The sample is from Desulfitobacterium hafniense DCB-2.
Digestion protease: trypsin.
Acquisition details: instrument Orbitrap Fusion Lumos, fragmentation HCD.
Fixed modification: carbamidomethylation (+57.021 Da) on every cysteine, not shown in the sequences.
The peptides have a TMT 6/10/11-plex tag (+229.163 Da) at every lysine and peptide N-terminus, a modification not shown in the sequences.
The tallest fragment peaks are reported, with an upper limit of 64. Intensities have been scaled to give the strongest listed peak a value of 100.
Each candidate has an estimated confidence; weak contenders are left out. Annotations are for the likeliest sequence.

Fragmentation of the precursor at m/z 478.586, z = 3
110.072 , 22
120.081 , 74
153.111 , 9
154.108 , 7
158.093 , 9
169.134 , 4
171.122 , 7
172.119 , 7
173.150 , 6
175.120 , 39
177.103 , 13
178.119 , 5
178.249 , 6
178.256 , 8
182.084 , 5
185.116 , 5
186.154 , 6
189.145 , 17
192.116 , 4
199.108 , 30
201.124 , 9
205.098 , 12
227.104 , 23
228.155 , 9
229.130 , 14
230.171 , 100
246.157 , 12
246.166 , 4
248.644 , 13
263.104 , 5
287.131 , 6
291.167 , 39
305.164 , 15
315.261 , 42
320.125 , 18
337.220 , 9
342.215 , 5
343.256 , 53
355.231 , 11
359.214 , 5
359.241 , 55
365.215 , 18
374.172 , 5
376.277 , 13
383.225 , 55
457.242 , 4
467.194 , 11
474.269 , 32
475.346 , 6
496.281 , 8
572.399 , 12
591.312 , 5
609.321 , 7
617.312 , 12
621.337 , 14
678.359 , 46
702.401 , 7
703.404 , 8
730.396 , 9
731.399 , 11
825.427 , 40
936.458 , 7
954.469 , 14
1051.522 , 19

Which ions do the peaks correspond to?
| m/z | ion |
|---|---|
| 175.120 | y(1) |
| 246.157 | y(2) |
| 359.241 | y(3) |
| 474.269 | y(4) |
| 621.337 | y(5) |
| 678.359 | y(6) |
| 825.427 | y(7) |
| 954.469 | y(8) |
| 1051.522 | y(9) |
| 383.225 | b(1) |
| 192.116 | b(1)^2 |
| 609.321 | b(3) |
| 305.164 | b(3)^2 |
| 158.093 | y(1)-17 |
| 229.130 | y(2)-17 |
| 342.215 | y(3)-17 |
| 457.242 | y(4)-17 |
| 936.458 | y(8)-18 |
| 591.312 | b(3)-18 |
| 355.231 | a(1) |
| 177.103 | internal FG-28 |
| 199.108 | internal PE-28 |
| 205.098 | internal FG |
| 227.104 | internal PE |
| 263.104 | internal FD |
| 320.125 | internal GFD |
| 374.172 | internal PEF |
| 467.194 | internal FGFD |
| 110.072 | H immonium |
| 120.081 | F immonium |
| 230.171 | whole tag |

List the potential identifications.
H[Oxidation]PEFGFDIAR 90%

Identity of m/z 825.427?
The signal at m/z 825.427 corresponds to y(7), namely the last 7 residues (FGFDIAR), charge 1+.

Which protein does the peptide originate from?
Succinate--CoA ligase (ADP-forming) (Dhaf_3089, B8G051), residues 218 to 227.

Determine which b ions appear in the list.
b1 and b3.

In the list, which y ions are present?
y1, y2, y3, y4, y5, y6, y7, y8 and y9.